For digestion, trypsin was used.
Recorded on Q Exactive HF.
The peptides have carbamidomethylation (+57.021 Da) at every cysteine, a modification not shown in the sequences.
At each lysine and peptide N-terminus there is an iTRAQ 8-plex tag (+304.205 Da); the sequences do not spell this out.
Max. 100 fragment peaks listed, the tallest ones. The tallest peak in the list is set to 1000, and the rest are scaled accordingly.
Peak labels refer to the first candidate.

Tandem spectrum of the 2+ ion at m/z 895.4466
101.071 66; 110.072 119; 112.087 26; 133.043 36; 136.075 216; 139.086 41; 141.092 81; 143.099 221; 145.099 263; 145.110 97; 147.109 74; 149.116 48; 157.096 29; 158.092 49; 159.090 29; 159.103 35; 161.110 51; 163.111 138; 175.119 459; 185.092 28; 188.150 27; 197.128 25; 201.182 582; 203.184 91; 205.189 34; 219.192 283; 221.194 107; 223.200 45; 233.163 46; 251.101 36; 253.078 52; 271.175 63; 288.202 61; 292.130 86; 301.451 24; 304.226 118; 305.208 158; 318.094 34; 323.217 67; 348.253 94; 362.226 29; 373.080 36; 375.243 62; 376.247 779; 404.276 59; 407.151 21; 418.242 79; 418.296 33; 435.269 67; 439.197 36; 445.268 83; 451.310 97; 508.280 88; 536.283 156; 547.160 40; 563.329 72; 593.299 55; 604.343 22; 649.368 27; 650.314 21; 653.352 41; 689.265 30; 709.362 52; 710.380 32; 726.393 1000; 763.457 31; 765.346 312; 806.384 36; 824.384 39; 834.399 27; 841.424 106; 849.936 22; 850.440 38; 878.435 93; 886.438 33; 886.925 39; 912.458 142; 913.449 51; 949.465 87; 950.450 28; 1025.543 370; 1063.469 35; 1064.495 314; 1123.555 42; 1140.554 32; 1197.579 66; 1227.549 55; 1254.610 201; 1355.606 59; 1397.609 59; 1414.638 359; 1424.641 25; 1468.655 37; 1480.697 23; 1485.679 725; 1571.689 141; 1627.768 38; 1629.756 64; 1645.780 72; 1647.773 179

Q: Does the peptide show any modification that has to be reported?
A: Negative.

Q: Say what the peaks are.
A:
726.39: y5
376.25: b1
1485.68: b11-NH3
175.12: y1
1025.54: y8
1414.64: y12
1064.50: b8
765.35: b5
136.08: imm Y
1254.61: y11
536.28: b2
912.46: y7
841.42: y6
348.25: a1
878.44: b6
508.28: a2
949.47: b7
292.13: int. YQ
418.24: y3-NH3
563.33: y4
435.27: y3
1197.58: y10
101.07: imm Q
271.18: y2-NH3
288.20: y2
1397.61: y12-NH3
1355.61: b10
593.30: b3
1227.55: b9
709.36: y5-NH3
158.09: y1-NH3
1123.56: y9-NH3
824.38: y6-NH3
886.93: parent-NH3++
850.44: a6
133.04: imm C(cam)
439.20: int. YQF
886.44: parent-H2O++
1140.55: y9
112.09: imm R-NH3
650.31: b4

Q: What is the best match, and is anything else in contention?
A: ACGGDIADYQFIR
Match confidence: 0.99
Not ruled out: none in contention

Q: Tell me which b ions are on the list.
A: b1, b2, b3, b4, b5, b6, b7, b8, b9 and b10.

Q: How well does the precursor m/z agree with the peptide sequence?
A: The error is +0.8 ppm, given a calculated m/z of 895.4459.

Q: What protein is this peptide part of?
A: Proteasome subunit beta (C7M84_015841, A0A423SPQ8), residues 32 to 44.